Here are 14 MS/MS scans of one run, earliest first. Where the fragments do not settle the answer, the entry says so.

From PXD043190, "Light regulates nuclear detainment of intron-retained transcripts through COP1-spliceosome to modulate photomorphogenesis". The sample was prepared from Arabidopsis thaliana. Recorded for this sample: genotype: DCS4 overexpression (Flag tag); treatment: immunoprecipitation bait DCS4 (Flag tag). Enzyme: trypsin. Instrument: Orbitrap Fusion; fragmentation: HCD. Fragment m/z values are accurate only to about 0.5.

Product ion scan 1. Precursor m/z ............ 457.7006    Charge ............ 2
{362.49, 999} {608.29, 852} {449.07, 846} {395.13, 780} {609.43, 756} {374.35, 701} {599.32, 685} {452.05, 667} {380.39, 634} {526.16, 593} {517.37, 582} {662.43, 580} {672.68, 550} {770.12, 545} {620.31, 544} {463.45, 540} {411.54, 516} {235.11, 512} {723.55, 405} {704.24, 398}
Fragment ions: no assignments
Top candidate: unassigned

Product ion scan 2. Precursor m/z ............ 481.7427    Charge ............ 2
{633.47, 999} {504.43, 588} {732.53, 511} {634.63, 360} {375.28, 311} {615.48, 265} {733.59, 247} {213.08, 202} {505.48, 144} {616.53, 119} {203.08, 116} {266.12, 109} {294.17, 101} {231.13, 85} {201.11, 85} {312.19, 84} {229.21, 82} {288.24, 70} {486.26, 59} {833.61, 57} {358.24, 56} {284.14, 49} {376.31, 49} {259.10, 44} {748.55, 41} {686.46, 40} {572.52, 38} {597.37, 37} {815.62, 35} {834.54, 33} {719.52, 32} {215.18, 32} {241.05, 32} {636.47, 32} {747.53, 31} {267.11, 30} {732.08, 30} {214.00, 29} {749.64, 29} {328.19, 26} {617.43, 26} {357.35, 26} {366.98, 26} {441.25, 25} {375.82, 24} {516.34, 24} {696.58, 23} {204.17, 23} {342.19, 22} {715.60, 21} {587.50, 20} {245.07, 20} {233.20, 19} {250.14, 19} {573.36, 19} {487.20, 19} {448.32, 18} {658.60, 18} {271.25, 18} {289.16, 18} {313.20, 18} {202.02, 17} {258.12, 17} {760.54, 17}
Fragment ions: 288.24 = y2 | 375.28 = y3 | 504.43 = y4 | 633.47 = y5 | 732.53 = y6 | 833.61 = y7 | 231.13 = b2 | 357.35 = y3-H2O | 615.48 = y5-H2O | 815.62 = y7-H2O | 213.08 = b2-H2O | 312.19 = b3-H2O | 441.25 = b4-H2O | 203.08 = a2 | 505.48 = y4 isotope | 616.53 = y5-H2O isotope | 634.63 = y5 isotope | 733.59 = y6 isotope | 834.54 = y7 isotope
Top candidate: ETVEESLR, probability 98%
Bond coverage: 6 of 7

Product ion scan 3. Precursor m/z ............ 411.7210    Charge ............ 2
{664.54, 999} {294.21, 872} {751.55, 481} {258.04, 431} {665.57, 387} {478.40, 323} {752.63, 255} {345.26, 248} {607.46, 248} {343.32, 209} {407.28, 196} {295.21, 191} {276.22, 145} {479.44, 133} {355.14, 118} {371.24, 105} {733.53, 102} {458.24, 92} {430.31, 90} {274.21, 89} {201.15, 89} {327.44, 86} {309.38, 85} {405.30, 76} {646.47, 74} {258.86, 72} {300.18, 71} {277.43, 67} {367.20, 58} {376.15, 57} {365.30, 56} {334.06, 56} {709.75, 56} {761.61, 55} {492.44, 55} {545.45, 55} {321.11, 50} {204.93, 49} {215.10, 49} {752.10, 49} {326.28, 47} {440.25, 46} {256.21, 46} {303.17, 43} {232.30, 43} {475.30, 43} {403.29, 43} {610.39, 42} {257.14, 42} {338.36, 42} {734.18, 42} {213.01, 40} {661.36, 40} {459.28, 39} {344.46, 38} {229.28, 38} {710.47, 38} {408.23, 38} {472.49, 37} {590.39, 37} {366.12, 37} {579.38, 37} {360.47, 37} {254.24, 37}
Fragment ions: 294.21 = y2 | 407.28 = y3 | 478.40 = y4 | 607.46 = y5 | 664.54 = y6 | 751.55 = y7 | 345.26 = b4 | 276.22 = y2-H2O | 590.39 = y5-NH3 | 646.47 = y6-H2O | 733.53 = y7-H2O | 408.23 = y3 isotope | 479.44 = y4 isotope | 665.57 = y6 isotope
Top candidate: ASGEAIFK, probability 95%
Bond coverage: 6 of 7

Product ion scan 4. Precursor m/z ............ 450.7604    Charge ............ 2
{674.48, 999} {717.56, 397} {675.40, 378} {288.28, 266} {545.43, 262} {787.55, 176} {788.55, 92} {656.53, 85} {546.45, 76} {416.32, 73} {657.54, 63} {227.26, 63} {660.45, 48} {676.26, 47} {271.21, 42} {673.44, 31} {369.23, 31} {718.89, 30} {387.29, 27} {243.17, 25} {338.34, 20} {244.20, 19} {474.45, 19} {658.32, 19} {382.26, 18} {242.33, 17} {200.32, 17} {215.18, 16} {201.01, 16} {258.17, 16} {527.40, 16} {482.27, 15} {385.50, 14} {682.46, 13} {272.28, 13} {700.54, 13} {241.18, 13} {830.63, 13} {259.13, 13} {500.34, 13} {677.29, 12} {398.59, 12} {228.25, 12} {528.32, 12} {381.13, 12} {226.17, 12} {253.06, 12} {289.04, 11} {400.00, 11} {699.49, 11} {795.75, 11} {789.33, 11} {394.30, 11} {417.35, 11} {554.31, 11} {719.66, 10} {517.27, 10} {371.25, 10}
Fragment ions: 288.28 = y2 | 545.43 = y4 | 674.48 = y5 | 787.55 = y6 | 227.26 = b2 | 271.21 = y2-NH3 | 656.53 = y5-H2O | 338.34 = b3-H2O | 546.45 = y4 isotope | 675.40 = y5 isotope | 788.55 = y6 isotope
Top candidate: IIEQEIR, probability 90%
Bond coverage: 4 of 6

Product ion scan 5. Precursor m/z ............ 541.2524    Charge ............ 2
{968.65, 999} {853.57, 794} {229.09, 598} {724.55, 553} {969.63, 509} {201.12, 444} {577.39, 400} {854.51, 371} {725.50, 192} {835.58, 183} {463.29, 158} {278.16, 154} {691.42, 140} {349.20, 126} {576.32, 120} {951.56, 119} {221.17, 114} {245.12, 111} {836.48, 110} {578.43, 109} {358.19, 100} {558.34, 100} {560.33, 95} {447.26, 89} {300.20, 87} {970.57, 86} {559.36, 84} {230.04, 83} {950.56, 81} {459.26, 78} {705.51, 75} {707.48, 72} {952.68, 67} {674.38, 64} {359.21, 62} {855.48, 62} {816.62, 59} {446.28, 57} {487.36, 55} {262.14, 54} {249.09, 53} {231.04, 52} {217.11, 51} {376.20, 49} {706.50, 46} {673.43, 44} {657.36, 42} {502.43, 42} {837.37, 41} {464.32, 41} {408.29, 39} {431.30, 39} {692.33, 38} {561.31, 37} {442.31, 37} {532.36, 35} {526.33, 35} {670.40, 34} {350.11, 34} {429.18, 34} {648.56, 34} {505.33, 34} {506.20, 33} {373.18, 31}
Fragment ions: 278.16 = y2 | 349.20 = y3 | 463.29 = y4 | 577.39 = y5 | 724.55 = y6 | 853.57 = y7 | 968.65 = y8 | 229.09 = b2 | 358.19 = b3 | 505.33 = b4 | 446.28 = y4-NH3 | 560.33 = y5-NH3 | 487.36 = b4-H2O | 201.12 = a2 | 532.36 = prec-H2O 2+ | 350.11 = y3 isotope | 464.32 = y4 isotope | 561.31 = y5-NH3 isotope | 578.43 = y5 isotope | 725.50 = y6 isotope | 854.51 = y7 isotope | 969.63 = y8 isotope
Top candidate: LDEFNNAMK, probability 99%
Bond coverage: 7 of 8

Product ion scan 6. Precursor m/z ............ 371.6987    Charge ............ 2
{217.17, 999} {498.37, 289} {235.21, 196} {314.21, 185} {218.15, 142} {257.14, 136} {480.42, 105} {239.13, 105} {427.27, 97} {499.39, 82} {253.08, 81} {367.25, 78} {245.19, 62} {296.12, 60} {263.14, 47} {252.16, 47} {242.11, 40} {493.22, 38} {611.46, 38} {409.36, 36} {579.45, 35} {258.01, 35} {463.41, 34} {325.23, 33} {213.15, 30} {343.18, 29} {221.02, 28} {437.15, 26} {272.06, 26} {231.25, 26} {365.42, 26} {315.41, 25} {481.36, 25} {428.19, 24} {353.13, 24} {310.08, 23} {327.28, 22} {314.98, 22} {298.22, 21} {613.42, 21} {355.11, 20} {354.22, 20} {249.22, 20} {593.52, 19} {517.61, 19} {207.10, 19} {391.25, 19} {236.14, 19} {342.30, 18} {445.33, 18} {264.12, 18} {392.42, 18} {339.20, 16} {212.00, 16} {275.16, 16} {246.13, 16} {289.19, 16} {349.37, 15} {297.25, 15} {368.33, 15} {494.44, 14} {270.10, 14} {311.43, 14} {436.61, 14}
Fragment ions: no assignments
Top candidate: no peptide assigned

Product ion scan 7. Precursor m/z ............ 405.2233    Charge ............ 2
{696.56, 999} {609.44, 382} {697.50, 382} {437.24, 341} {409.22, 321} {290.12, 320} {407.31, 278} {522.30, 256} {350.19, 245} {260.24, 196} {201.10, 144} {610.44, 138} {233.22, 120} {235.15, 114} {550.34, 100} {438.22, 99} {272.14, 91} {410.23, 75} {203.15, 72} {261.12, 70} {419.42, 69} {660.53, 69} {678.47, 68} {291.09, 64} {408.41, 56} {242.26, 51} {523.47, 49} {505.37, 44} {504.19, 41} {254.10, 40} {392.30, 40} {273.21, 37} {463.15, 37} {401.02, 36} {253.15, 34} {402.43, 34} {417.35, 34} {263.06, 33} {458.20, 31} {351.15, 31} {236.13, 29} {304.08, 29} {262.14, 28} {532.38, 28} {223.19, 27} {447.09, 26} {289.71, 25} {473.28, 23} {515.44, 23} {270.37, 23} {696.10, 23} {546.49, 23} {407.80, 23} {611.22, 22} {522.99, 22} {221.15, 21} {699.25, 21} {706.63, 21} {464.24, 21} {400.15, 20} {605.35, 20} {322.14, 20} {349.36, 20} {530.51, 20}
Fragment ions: 407.31 = y3 | 522.30 = y4 | 609.44 = y5 | 696.56 = y6 | 201.10 = b2 | 550.34 = b5 | 242.26 = y2-H2O | 678.47 = y6-H2O | 260.24 = y2 or a3 | 610.44 = y5 isotope | 697.50 = y6 isotope
Top candidate: LSSDFIK, probability 40% / ISSDFLK, probability 40%
Mass alone cannot separate the I and L versions.

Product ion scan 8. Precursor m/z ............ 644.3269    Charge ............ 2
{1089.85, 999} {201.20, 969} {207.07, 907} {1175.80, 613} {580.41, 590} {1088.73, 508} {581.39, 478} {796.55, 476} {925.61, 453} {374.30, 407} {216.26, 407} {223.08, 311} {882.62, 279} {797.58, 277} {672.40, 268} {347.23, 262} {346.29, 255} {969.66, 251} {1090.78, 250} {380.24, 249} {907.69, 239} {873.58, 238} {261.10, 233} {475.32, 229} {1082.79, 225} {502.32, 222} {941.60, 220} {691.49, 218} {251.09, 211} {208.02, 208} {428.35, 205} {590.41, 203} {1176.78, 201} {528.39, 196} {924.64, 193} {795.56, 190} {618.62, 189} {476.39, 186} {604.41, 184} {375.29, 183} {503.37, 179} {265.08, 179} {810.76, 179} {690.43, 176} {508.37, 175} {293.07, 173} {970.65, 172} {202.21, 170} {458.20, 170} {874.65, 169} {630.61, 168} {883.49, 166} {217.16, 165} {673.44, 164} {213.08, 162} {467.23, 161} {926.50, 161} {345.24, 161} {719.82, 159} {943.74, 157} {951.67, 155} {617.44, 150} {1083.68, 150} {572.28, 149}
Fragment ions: no assignments
Top candidate: no peptide assigned

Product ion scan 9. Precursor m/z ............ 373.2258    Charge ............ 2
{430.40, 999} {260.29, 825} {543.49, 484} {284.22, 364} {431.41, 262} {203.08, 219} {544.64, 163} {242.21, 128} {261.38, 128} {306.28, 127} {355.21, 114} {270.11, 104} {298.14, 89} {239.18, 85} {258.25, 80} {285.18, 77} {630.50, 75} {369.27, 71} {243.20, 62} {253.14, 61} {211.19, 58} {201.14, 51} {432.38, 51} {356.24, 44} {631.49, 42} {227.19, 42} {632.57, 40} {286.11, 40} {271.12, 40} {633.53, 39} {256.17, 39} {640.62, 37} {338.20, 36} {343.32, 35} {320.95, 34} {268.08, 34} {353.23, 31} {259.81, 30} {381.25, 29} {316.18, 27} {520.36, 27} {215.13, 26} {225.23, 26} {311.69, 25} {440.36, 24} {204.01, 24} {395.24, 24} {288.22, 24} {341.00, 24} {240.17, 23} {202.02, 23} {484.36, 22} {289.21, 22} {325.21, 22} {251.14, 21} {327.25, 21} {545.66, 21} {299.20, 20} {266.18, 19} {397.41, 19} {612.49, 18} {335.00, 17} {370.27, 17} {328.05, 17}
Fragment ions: 260.29 = y2 | 430.40 = y4 | 543.49 = y5 | 630.50 = y6 | 203.08 = b2 | 316.18 = b3 | 242.21 = y2-H2O | 612.49 = y6-H2O | 298.14 = b3-H2O | 355.21 = b4-H2O | 288.22 = a3 | 431.41 = y4 isotope | 544.64 = y5 isotope
Top candidate: DSLGIIK, probability 40%

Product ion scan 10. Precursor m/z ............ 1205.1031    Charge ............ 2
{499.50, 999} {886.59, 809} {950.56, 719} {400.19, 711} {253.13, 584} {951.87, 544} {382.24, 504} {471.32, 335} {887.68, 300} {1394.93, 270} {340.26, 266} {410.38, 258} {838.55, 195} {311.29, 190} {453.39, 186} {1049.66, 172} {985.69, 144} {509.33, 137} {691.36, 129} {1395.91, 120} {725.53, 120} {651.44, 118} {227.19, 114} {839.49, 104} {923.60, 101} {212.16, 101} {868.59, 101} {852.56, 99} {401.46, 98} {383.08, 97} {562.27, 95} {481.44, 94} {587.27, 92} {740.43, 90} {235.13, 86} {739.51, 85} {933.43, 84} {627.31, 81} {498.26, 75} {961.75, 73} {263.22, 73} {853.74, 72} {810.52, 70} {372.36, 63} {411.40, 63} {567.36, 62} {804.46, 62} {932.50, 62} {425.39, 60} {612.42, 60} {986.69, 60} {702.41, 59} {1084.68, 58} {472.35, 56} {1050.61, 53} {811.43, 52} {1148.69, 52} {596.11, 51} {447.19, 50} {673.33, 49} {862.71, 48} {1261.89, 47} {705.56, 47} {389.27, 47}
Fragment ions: 389.27 = y3 | 651.44 = y5 | 950.56 = y8 | 1049.66 = y9 | 1148.69 = y10 | 253.13 = b2 | 400.19 = b3 | 499.50 = b4 | 725.53 = b6 | 838.55 = b7 | 951.87 = b8 | 1261.89 = b11 | 932.50 = y8-H2O | 235.13 = b2-H2O | 382.24 = b3-H2O | 481.44 = b4-H2O | 471.32 = a4 | 810.52 = a7 | 923.60 = a8 | 933.43 = y8-NH3 or b8-H2O | 383.08 = b3-H2O isotope | 839.49 = b7 isotope | 1050.61 = y9 isotope
Top candidate: HDFVPELIPNVVVPSDM[+15.9949]DELK, probability 99%
Bond coverage: 11 of 20

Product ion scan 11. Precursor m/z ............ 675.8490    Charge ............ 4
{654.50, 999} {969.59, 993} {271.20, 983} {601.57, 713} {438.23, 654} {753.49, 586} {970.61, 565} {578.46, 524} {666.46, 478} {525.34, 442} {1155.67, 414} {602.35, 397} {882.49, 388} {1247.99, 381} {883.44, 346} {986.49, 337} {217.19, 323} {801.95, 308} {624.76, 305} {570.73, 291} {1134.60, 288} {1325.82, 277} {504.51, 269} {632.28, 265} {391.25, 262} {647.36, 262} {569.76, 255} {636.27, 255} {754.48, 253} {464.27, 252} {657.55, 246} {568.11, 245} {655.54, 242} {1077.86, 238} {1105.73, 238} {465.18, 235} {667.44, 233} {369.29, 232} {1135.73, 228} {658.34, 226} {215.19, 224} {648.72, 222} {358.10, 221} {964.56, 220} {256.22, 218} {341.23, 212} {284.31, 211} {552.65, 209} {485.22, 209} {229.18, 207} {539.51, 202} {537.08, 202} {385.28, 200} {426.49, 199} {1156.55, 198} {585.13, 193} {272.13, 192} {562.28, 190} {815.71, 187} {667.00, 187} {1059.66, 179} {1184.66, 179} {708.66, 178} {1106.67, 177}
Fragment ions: no assignments
Top candidate: not identified

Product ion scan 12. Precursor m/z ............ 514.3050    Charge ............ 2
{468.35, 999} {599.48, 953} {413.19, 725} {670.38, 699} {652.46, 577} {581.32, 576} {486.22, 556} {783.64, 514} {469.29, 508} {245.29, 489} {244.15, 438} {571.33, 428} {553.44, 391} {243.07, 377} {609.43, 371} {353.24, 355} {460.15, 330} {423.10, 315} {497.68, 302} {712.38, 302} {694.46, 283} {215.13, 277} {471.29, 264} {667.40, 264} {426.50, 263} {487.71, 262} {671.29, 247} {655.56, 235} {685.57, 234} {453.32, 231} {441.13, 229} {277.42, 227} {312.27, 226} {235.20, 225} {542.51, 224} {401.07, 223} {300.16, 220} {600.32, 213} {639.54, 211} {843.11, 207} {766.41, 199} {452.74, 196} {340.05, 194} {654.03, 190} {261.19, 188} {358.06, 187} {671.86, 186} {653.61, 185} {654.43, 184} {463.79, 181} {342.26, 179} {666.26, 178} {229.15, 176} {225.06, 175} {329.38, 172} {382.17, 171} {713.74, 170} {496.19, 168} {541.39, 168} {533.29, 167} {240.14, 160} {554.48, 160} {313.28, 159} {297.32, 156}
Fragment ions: no assignments
Top candidate: none found

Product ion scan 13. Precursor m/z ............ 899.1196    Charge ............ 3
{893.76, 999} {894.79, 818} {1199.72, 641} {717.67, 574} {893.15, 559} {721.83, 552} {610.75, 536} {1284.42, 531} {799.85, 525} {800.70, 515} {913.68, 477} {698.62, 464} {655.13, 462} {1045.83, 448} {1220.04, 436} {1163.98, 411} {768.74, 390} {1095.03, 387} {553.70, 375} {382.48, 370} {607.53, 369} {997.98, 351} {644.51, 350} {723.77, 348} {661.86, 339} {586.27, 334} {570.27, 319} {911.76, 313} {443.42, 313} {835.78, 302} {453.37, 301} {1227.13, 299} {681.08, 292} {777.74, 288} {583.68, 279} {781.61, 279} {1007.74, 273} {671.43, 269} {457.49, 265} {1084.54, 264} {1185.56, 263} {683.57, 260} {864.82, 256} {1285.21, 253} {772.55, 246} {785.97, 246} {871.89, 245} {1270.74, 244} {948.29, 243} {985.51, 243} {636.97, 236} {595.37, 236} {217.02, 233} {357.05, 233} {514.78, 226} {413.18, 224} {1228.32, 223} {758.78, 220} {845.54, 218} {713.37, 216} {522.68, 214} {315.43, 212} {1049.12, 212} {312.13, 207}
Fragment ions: 583.68 = y5 | 721.83 = y12 2+ | 1284.42 = y22 2+ | 799.85 = b7 | 570.27 = b10 2+ | 781.61 = b7-H2O | 1007.74 = b9-H2O | 698.62 = y6 or b6
Top candidate: KNQDIVTLILDMIDKQEDSDSFK, probability 25%

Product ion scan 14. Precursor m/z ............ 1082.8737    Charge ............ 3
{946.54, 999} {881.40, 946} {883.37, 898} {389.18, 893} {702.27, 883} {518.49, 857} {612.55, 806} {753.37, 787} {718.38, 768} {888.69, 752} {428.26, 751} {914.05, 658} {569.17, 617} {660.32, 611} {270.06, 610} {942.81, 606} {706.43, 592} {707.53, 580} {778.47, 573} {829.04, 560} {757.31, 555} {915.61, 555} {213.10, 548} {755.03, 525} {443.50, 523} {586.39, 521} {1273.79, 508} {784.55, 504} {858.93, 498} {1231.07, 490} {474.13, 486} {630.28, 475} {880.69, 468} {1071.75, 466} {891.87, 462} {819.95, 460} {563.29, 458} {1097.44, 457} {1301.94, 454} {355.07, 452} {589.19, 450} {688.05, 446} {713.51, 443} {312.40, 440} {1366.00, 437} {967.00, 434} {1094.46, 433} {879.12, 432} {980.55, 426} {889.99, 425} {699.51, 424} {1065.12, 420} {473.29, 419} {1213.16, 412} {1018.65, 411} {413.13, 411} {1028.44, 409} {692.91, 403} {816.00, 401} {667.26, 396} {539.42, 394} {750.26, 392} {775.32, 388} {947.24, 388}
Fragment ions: no assignments
Top candidate: unknown